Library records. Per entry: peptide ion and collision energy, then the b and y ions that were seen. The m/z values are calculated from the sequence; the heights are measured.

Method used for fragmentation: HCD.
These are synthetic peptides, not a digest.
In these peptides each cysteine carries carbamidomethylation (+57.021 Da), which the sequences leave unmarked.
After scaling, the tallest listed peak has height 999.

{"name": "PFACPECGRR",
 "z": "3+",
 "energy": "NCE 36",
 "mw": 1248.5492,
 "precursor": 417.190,
 "peakList": [[175.119,999,"y1"],[245.128,300,"b2"],[274.640,391,"y4++"],[316.166,108,"b3"],[387.687,938,"y6++"],[388.242,56,"y3"],[467.703,489,"y7++"],[476.196,59,"b4"],[503.221,790,"y8++"],[548.272,141,"y4"],[576.755,885,"y9++"],[677.315,37,"y5"],[774.368,471,"y6"],[934.398,36,"y7"]]}

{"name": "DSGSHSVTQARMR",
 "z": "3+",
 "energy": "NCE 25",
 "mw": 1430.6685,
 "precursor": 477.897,
 "peakList": [[175.119,51,"y1"],[203.066,154,"b2"],[347.120,45,"b4"],[381.706,44,"y6++"],[431.240,138,"y7++"],[474.756,965,"y8++"],[484.179,125,"b5"],[543.285,772,"y9++"],[586.801,489,"y10++"],[615.312,999,"y11++"]]}

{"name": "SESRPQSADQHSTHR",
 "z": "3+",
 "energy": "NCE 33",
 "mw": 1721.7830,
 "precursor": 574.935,
 "peakList": [[175.119,384,"y1"],[312.178,175,"y2"],[319.162,267,"y5++"],[383.191,290,"y6++"],[413.226,240,"y3"],[422.201,227,"b8++"],[500.258,999,"y4"],[632.295,531,"y11++"],[637.316,329,"y5"],[765.375,223,"y6"],[880.402,253,"y7"],[958.422,455,"b9"],[1086.481,260,"b10"]]}

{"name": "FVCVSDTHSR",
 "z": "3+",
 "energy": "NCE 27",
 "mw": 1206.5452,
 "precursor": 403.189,
 "peakList": [[175.119,38,"y1"],[200.109,40,"y3++"],[247.144,117,"b2"],[250.632,130,"y4++"],[262.151,110,"y2"],[308.146,26,"y5++"],[351.662,166,"y6++"],[399.210,97,"y3"],[401.196,124,"y7++"],[407.175,37,"b3"],[473.708,11,"b8++"],[481.211,388,"y8++"],[500.258,222,"y4"],[506.243,2,"b4"],[530.746,58,"y9++"],[615.284,139,"y5"],[702.317,999,"y6"],[801.385,172,"y7"],[961.416,18,"y8"]]}

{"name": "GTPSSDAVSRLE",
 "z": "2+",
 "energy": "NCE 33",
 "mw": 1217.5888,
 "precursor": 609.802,
 "peakList": [[148.060,26,"y1"],[159.076,68,"b2"],[256.129,5,"b3"],[261.145,25,"y2"],[337.695,2,"y6++"],[343.161,9,"b4"],[417.246,35,"y3"],[430.193,22,"b5"],[438.725,2,"y8++"],[479.733,1,"b10++"],[482.241,2,"y9++"],[504.278,206,"y4"],[530.767,999,"y10++"],[536.275,2,"b11++"],[581.291,9,"y11++"],[603.346,166,"y5"],[674.383,193,"y6"],[715.326,2,"b8"],[789.410,125,"y7"],[876.442,280,"y8"],[958.459,8,"b10"],[963.474,307,"y9"],[1060.527,145,"y10"],[1071.543,2,"b11"]]}

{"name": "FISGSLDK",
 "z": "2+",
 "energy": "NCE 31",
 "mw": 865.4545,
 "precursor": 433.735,
 "peakList": [[147.113,117,"y1"],[261.160,91,"b2"],[262.140,135,"y2"],[375.224,34,"y3"],[462.256,25,"y4"],[519.277,60,"y5"],[606.309,999,"y6"],[719.393,111,"y7"]]}

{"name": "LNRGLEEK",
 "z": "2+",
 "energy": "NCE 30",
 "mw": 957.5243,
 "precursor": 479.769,
 "peakList": [[147.113,868,"y1"],[276.155,476,"y2"],[423.227,140,"y7++"],[683.383,999,"b6"],[812.426,821,"b7"]]}

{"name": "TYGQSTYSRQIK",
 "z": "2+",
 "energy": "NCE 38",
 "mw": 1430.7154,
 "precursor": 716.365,
 "peakList": [[147.113,250,"y1"],[260.197,83,"y2"],[265.118,728,"b2"],[322.140,196,"b3"],[388.255,50,"y3"],[397.730,7,"y6++"],[448.253,39,"y7++"],[450.198,47,"b4"],[491.769,56,"y8++"],[537.230,28,"b5"],[544.357,100,"y4"],[555.799,45,"y9++"],[584.309,211,"y10++"],[631.389,289,"y5"],[665.841,73,"y11++"],[794.452,390,"y6"],[895.500,448,"y7"],[982.532,949,"y8"],[1044.474,76,"b9"],[1110.590,163,"y9"],[1167.612,999,"y10"],[1172.533,61,"b10"],[1285.617,9,"b11"],[1330.675,33,"y11"]]}

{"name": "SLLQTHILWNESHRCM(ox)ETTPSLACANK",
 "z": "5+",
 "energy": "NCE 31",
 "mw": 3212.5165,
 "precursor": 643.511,
 "peakList": [[147.113,196,"y1"],[201.123,667,"b2"],[246.615,64,"y4++"],[261.156,259,"y2"],[282.134,114,"y5++"],[314.207,95,"b3"],[332.193,297,"y3"],[338.676,54,"y6++"],[430.718,717,"y8++"],[481.242,42,"y9++"],[492.223,723,"y4"],[563.261,999,"y5"],[625.981,22,"b15+++"],[626.947,31,"y16+++"],[676.345,388,"y6"],[680.373,34,"b6"],[718.007,41,"b17+++"],[751.690,115,"b18+++"],[763.377,369,"y7"],[785.372,198,"b19+++"],[846.734,103,"b21+++"],[860.429,623,"y8"],[939.916,45,"y16++"],[961.451,71,"b24+++"],[961.477,71,"y9"],[1177.554,39,"b19++"]]}

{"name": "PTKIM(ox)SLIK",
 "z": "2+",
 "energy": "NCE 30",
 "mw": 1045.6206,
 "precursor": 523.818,
 "peakList": [[147.113,855,"y1"],[199.108,604,"b2"],[260.197,308,"y2"],[327.203,246,"b3"],[394.223,171,"b7++"],[424.767,583,"y7++"],[440.287,229,"b4"],[460.313,179,"y4"],[475.291,758,"y8++"],[607.348,368,"y5"],[674.354,58,"b6"],[720.432,738,"y6"],[787.438,271,"b7"],[848.527,999,"y7"],[900.522,266,"b8"],[949.575,764,"y8"]]}

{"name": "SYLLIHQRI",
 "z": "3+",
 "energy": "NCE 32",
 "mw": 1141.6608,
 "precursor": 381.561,
 "peakList": [[132.102,134,"y1"],[251.103,63,"b2"],[277.164,764,"y4++"],[288.203,44,"y2"],[333.706,216,"y5++"],[364.187,38,"b3"],[390.248,158,"y6++"],[416.262,361,"y3"],[446.790,91,"y7++"],[553.320,999,"y4"],[666.405,683,"y5"],[779.489,240,"y6"]]}